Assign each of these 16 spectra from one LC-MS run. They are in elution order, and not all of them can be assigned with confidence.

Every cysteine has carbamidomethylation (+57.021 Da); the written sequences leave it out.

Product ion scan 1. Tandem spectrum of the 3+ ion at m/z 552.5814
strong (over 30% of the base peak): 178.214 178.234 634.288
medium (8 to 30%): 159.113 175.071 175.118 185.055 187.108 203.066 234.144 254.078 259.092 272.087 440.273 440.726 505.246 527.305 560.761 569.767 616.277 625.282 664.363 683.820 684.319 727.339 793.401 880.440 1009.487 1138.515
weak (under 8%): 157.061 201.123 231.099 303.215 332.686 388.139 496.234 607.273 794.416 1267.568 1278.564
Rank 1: DSSVEEESEHSHKR [99%]
Formula: C65H102N22O29
Matched peaks: int(SV-CO) at 159.11 | a2 at 175.07 | y1 at 175.12 | b2-H2O at 185.06 | int(SV) at 187.11 | b2 at 203.07 | int(EE-CO) at 231.10 | int(EE) at 259.09 | b3-H2O at 272.09 | y2 at 303.22 | y5++ at 332.69 | y3 at 440.27 | y7++ at 440.73 | y8-H2O++ at 496.23 | y8++ at 505.25 | y4 at 527.31 | y9-H2O++ at 560.76 | y9++ at 569.77 | y10-H2O++ at 625.28 | y10++ at 634.29 | y5 at 664.36 | y11++ at 683.82 | y11++ 13C at 684.32 | y12++ at 727.34 | y6 at 793.40 | y7 at 880.44 | y8 at 1009.49 | y9 at 1138.52 | y10 at 1267.57

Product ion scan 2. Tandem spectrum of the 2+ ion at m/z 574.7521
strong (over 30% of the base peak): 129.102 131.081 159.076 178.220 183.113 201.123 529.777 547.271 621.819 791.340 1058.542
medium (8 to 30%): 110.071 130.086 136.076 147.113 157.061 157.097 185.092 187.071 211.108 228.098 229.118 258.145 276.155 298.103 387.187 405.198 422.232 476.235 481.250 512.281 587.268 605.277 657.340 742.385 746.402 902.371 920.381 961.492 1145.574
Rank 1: EVEGEEAEEK [99%]
Formula: C46H73N11O23
Matched peaks: y1-H2O at 129.10 | y1-NH3 at 130.09 | y1 at 147.11 | a2 at 201.12 | b2-H2O at 211.11 | b2 at 229.12 | y2-H2O at 258.15 | y2 at 276.16 | y3-H2O at 387.19 | y3 at 405.20 | y4 at 476.24 | y5-H2O at 587.27 | y5 at 605.28 | y7 at 791.34 | y8-H2O at 902.37 | y8 at 920.38

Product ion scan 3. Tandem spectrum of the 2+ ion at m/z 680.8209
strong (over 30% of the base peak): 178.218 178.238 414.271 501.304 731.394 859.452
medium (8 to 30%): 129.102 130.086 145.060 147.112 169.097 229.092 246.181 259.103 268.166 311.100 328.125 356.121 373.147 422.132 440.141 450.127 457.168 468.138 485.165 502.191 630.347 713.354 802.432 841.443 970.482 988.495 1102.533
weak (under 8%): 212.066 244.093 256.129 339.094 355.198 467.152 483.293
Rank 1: SGNNEGATESPAVK [99%]
Formula: C54H89N17O24
Matched peaks: y1-H2O at 129.10 | y1-NH3 at 130.09 | b2 at 145.06 | y1 at 147.11 | int(PA) at 169.10 | int(NN) at 229.09 | int(NE) at 244.09 | y2 at 246.18 | int(SPA) at 256.13 | b3 at 259.10 | int(PAV) at 268.17 | int(SPAV) at 355.20 | b4-NH3 at 356.12 | b4 at 373.15 | y4 at 414.27 | y5-H2O at 483.29 | b5-NH3 at 485.17 | y5 at 501.30 | b5 at 502.19 | y6 at 630.35 | y7 at 731.39 | y8 at 802.43 | y9-H2O at 841.44 | y9 at 859.45 | y10-H2O at 970.48 | y10 at 988.50 | y11 at 1102.53

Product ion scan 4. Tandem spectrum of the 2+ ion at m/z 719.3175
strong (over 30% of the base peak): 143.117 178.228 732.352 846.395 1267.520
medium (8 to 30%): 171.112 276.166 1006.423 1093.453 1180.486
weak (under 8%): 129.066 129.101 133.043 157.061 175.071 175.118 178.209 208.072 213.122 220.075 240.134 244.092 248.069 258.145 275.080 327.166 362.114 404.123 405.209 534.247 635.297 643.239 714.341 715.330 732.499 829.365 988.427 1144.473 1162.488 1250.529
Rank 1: GISSSCNPTEETR [99%]
Formula: C55H92N18O25S
Matched peaks: imm C(cam) at 133.04 | a2 at 143.12 | int(SS-H2O) at 157.06 | b2 at 171.11 | int(SS) at 175.07 | y1 at 175.12 | int(SC-CO) at 220.08 | b3-H2O at 240.13 | int(SC) at 248.07 | b3 at 258.15 | int(CN) at 275.08 | y2 at 276.17 | b4-H2O at 327.17 | int(SCN) at 362.11 | y3 at 405.21 | y4 at 534.25 | y5 at 635.30 | y6-H2O at 714.34 | y6-NH3 at 715.33 | y6 at 732.35 | y7-NH3 at 829.37 | y7 at 846.40 | y8 at 1006.42 | y9 at 1093.45 | y10 at 1180.49 | y11 at 1267.52

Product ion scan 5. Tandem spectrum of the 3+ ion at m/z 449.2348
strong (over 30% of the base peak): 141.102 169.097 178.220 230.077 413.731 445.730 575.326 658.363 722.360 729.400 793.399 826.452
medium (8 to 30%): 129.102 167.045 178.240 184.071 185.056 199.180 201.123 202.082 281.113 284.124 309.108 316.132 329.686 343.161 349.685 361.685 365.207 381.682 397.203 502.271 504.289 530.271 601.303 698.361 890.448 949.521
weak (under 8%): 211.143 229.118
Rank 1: NDILPAM(+15.99)ASNRK [99%]
Formula: C55H96N18O19S
Matched peaks: y1-H2O at 129.10 | a2 at 202.08 | b2 at 230.08 | int(PAM(+15.99)) at 316.13 | y6-CH4SO++ at 329.69 | b3 at 343.16 | y6++ at 361.69 | y7-CH4SO++ at 365.21 | y7++ at 397.20 | y8-CH4SO++ at 413.73 | y8++ at 445.73 | y9++ at 502.27 | y4 at 504.29 | y5 at 575.33 | y6-CH4SO at 658.36 | y6 at 722.36 | y7-CH4SO at 729.40 | y7 at 793.40 | y8-CH4SO at 826.45 | y8 at 890.45

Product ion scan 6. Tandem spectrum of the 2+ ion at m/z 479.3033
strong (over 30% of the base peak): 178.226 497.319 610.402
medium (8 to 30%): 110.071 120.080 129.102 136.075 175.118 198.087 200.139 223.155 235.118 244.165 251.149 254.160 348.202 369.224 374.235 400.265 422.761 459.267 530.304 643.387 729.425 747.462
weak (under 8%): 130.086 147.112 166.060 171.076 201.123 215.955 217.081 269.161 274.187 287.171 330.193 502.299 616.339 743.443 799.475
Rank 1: LPHIPRPK [99%]
Formula: C45H76N14O9
Matched peaks: imm H at 110.07 | y1-H2O at 129.10 | y1-NH3 at 130.09 | y1 at 147.11 | y2 at 244.17 | b3-H2O at 330.19 | b3 at 348.20 | y6++ at 374.24 | y3 at 400.27 | y7++ at 422.76 | y4 at 497.32 | y5 at 610.40 | y6 at 747.46

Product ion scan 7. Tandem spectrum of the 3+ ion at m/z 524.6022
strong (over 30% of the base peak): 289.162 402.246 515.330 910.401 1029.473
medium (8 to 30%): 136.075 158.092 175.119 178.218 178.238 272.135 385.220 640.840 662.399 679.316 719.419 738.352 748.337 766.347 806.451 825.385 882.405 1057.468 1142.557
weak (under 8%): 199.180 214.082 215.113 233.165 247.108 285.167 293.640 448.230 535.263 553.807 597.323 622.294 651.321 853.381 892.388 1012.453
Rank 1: RQYSSGSSGFIIGGR [99%]
Formula: C67H106N22O22
Matched peaks: imm Y at 136.08 | y1-NH3 at 158.09 | y1 at 175.12 | y2-NH3 at 215.11 | y3-NH3 at 272.14 | b2 at 285.17 | y3 at 289.16 | y4-NH3 at 385.22 | y4 at 402.25 | b3 at 448.23 | y5 at 515.33 | b4 at 535.26 | b5 at 622.29 | a6 at 651.32 | y6 at 662.40 | b6 at 679.32 | y7 at 719.42 | a7 at 738.35 | b7-H2O at 748.34 | b7 at 766.35 | y8 at 806.45 | a8 at 825.39 | b8 at 853.38 | a9 at 882.41 | b9-H2O at 892.39 | b9 at 910.40 | a10 at 1029.47 | b10 at 1057.47

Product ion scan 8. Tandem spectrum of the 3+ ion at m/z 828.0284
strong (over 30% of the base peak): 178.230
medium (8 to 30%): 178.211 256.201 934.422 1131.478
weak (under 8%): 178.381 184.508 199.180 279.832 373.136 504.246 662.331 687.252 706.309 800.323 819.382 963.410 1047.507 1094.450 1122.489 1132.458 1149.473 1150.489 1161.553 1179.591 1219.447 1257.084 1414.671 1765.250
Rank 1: GM(+15.99)CHGQIYQTENIDLSDQNSR [90%]
Formula: C99H156N32O39S2
Matched peaks: y4 at 504.25 | y6 at 706.31 | b7 at 800.32 | y7 at 819.38 | y8 at 934.42 | y9 at 1047.51 | y10 at 1161.55

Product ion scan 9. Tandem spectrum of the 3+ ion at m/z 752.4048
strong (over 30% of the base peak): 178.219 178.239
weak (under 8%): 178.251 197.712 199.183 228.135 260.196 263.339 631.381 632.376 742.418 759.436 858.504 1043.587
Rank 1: KKGENVLNEEAGQVQTGNVLK [90%]
Formula: C95H163N29O34
Matched peaks: y2 at 260.20 | y6 at 631.38 | y7-NH3 at 742.42 | y7 at 759.44 | y8 at 858.50 | y10 at 1043.59

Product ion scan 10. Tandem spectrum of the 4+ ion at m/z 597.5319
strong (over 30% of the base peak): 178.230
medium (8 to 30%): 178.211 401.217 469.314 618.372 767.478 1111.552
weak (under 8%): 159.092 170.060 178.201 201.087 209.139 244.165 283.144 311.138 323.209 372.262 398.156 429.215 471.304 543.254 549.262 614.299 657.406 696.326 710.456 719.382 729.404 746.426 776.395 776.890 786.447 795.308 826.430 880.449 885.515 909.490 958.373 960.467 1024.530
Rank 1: WGDSHSAAYSTLSDYQFARPK [90%]
Formula: C107H151N29O34
Matched peaks: imm W at 159.09 | y2 at 244.17 | y4 at 471.30 | y5 at 618.37 | y6-NH3 at 729.40 | y6 at 746.43 | y7 at 909.49 | y8 at 1024.53 | y9 at 1111.55

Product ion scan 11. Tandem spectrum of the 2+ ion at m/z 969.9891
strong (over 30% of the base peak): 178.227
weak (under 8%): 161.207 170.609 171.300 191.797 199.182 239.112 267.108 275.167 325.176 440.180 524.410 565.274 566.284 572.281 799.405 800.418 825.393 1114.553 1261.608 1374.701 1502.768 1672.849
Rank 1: HEGLQIFSIDVQPNGER [90%]
Formula: C84H131N25O28
Matched peaks: a2 at 239.11 | b2 at 267.11 | b5 at 565.27 | y5 at 572.28 | y7 at 799.41 | y10 at 1114.55 | y11 at 1261.61 | y12 at 1374.70 | y13 at 1502.77 | y15 at 1672.85

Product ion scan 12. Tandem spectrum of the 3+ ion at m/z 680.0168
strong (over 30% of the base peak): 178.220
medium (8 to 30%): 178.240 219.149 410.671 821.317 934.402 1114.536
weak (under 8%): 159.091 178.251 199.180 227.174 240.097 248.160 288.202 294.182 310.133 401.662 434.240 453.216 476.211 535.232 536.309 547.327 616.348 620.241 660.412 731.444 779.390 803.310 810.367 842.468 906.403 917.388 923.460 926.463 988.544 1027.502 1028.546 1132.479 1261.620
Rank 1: QNEAGHSNLVEQAILWTK [90%]
Formula: C89H140N26O29
Matched peaks: imm W at 159.09 | y2 at 248.16 | b6-H2O++ at 310.13 | b8-H2O++ at 410.67 | y3 at 434.24 | b9++ at 476.21 | y4 at 547.33 | b6-NH3 at 620.24 | y5 at 660.41 | y6 at 731.44 | b8-NH3 at 821.32 | y7-NH3 at 842.47 | b9-NH3 at 934.40 | y8 at 988.54

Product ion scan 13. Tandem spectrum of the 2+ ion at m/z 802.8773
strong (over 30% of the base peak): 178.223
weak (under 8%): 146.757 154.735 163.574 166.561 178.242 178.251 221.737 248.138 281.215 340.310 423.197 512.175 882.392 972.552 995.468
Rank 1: SHDGDIVSAIM(+15.99)ELTT [60%]
Matched peaks: b5 at 512.18 | b9 at 882.39 | b10 at 995.47

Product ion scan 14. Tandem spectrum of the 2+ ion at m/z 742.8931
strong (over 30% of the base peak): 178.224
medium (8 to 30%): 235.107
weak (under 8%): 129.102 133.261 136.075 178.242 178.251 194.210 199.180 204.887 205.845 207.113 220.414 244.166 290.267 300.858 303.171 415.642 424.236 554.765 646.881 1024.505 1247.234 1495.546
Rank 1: YALLGDFNFTVPK [90%]
Formula: C72H105N15O19
Matched peaks: y1-H2O at 129.10 | imm Y at 136.08 | a2 at 207.11 | b2 at 235.11 | y2 at 244.17 | y9 at 1024.51

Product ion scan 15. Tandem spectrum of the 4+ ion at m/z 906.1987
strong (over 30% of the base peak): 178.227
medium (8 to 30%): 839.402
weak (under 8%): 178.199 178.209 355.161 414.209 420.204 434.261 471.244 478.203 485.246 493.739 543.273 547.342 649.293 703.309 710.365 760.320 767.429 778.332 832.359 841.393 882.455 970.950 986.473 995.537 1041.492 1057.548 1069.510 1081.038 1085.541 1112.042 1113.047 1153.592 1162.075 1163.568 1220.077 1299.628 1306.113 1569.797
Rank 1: RQEAPQEFVVDYPNEHITSVEGTIDGYLSSLK [90%]
Formula: C160H245N41O55
Matched peaks: int(PQE) at 355.16 | b3 at 414.21 | b7++ at 420.20 | y4 at 434.26 | int(PNEH) at 478.20 | b4 at 485.25 | b8++ at 493.74 | b9++ at 543.27 | y5 at 547.34 | b6 at 710.37 | y7 at 767.43 | b7 at 839.40 | y8 at 882.46 | b8 at 986.47 | y9 at 995.54 | a9 at 1057.55 | b9 at 1085.54 | y21++ at 1162.08 | b11 at 1299.63 | y15 at 1569.80

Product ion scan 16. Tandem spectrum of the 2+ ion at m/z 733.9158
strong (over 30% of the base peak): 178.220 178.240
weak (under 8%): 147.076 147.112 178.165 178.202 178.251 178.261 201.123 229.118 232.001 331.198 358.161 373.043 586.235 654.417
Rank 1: DIELWGVPLLPSK [90%]
Formula: C70H111N15O19
Matched peaks: y1 at 147.11 | a2 at 201.12 | b2 at 229.12 | y3 at 331.20 | b3 at 358.16 | y6 at 654.42

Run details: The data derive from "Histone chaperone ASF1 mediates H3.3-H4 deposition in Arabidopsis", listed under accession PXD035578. The biological material was derived from Arabidopsis thaliana. The sample: strain: Col-0; method: IP-MS, 140 min gradient, Orbitrap. The proteins were cleaved with trypsin. Fragmentation was done with HCD.